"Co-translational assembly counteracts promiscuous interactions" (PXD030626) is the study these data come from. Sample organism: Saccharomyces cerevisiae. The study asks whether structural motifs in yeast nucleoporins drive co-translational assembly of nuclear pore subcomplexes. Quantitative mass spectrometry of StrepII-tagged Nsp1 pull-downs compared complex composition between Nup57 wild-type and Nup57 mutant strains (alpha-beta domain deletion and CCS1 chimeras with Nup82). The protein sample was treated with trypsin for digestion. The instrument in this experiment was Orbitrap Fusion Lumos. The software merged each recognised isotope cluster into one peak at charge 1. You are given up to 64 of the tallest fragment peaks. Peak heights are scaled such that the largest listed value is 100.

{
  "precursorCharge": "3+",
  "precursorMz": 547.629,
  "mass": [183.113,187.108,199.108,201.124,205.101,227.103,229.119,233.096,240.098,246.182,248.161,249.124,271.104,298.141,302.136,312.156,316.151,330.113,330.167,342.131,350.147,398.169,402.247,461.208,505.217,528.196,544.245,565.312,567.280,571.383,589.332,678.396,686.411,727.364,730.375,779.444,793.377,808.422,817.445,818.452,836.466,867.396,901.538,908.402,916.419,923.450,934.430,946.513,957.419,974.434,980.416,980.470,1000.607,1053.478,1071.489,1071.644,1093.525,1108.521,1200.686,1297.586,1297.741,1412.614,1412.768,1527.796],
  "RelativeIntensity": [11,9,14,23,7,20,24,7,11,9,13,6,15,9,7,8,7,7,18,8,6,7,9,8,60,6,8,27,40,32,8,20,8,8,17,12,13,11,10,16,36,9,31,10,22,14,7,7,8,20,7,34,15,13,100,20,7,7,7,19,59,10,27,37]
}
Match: LDDPEAVSKDPLLTK (prob. 99%)
Modified residues: none; Monoisotopic mass: 1639.8669 Da; Backbone bonds with an ion: 10 of 14; Residues the ladder does not order: S8-K9, P11-L13, T14-K15
Fragment assignments:
a2 201.124
b2 229.119
y2 248.161
internal-PEA 298.141
a3 316.151
internal-DPE 342.131
y5 571.383
y6 686.411
y8 901.538
y9 1000.607
b10-NH3 1053.478
y10 1071.644
y11 1200.686
y12 1297.741
y13 1412.768
y14 1527.796